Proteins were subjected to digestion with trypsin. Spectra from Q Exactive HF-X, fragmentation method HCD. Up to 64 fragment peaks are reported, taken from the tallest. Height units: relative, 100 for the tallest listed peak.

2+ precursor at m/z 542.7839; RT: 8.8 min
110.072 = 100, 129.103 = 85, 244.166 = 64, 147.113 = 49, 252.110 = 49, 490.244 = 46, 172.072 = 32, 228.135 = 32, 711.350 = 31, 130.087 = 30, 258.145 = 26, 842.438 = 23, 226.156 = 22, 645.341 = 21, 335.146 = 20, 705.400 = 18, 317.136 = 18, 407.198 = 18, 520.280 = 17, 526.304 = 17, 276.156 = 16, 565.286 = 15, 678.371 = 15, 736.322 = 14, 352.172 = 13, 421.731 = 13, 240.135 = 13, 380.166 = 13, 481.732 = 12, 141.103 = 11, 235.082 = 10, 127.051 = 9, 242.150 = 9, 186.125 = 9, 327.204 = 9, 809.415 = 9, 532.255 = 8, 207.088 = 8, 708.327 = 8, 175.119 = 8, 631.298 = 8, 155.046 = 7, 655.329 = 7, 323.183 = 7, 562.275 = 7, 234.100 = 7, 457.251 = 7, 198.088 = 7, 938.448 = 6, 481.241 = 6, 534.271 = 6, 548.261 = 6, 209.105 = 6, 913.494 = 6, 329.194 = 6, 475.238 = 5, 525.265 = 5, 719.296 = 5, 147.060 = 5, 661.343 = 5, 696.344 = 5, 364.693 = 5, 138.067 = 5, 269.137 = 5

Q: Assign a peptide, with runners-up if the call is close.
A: GNAHK(cam)IMEK
Conf.: 0.90

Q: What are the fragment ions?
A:
imm H 110.07
y1-H2O 129.10
y1-NH3 130.09
y1 147.11
b2-NH3 155.05
b2 172.07
y2-H2O 258.15
y2 276.16
a4 352.17
b4 380.17
y3 407.20
y6++ 421.73
y7++ 457.25
y4 520.28
p-NH3++ 534.27
b5-NH3 548.26
b5 565.29
b6-NH3 661.34
b6 678.37
y5 705.40
b7 809.42
y7 913.49
b8 938.45

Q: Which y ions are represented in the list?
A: y1, y2, y3, y4, y5, y6 and y7.

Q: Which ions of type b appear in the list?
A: b2, b4, b5, b6, b7 and b8.

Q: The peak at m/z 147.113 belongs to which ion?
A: The ion y1 gives the peak at m/z 147.113; it corresponds to the last residue (K), charge 1+.

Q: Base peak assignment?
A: It is imm H at m/z 110.072: the immonium ion of histidine.